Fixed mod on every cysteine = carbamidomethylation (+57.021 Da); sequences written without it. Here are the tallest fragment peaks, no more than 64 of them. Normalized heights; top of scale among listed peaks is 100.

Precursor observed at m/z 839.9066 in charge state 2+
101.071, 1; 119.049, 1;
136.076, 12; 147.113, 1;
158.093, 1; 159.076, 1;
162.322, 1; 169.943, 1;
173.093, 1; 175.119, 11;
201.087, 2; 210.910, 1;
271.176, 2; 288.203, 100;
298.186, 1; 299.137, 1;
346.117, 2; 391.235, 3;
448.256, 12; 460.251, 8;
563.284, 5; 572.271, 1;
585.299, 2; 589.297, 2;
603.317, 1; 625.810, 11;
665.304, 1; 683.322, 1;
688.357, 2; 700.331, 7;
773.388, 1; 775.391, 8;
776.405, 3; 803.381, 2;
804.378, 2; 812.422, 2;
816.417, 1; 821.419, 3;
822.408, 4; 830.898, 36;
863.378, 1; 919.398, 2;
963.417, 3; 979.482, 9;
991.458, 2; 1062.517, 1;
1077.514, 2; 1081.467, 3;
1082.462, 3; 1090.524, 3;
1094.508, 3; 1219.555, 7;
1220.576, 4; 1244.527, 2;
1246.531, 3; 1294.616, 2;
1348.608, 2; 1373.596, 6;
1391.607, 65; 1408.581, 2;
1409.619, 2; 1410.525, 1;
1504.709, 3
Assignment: EAIDRDYQVEGDLR
Conf.: near certain
Modified residues: none | Molecular formula: C70H111N21O27 | Error: +1.7 ppm | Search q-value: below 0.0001 | Stretches of unproven order: G11-D12
Peak assignments: 101.071 imm. Q | 136.076 imm. Y | 158.093 y1-NH3 | 173.093 a2 | 175.119 y1 | 201.087 b2 | 271.176 y2-NH3 | 288.203 y2 | 460.251 y4 | 572.271 y5-NH3 | 585.299 b5 | 589.297 y5 | 625.810 y10^2 | 683.322 y11^2 | 688.357 y6 | 700.331 b6 | 775.391 y13^2 | 816.417 y7 | 830.898 parent-H2O^2 | 863.378 b7 | 979.482 y8 | 991.458 b8 | 1062.517 a9 | 1090.524 b9 | 1094.508 y9 | 1219.555 b10 | 1348.608 y11-NH3 | 1373.596 b12-H2O | 1391.607 b12

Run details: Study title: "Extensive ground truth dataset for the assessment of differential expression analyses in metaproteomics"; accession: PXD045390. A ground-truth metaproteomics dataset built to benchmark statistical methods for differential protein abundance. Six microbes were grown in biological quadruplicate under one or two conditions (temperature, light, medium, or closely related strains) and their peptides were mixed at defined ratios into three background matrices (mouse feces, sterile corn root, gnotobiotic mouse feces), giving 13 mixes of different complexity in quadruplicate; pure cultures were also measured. The digestion used trypsin. MS/MS on Orbitrap Exploris 480, fragmentation by HCD.